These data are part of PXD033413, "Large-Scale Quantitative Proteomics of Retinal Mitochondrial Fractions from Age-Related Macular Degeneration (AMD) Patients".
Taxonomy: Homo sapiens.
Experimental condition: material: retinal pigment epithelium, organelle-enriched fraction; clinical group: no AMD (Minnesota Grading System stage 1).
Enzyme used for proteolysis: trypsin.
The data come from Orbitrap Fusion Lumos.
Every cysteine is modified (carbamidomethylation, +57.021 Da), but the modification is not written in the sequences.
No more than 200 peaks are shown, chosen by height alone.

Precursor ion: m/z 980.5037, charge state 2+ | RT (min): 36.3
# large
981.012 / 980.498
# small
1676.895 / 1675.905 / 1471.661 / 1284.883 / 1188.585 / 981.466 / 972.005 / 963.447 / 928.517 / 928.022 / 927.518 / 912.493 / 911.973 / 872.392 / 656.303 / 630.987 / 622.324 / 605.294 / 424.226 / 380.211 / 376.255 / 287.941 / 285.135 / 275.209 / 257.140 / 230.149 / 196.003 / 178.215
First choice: HFLEESEKEDLNITKK 0.90
Modifications: none; Molecular formula: C86H138N22O30; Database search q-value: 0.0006; Protein's organism: Homo sapiens; Measured neutral mass: 1958.993 Da
Labelled peaks:
275.209 y2
376.255 y3
1675.905 y14
911.973 y15^2
285.135 b2
656.303 b5
872.392 b7
1471.661 b12
380.211 b3-H2O
257.140 a2
972.005 prec-NH3^2
230.149 int. TK
1676.895 y14+i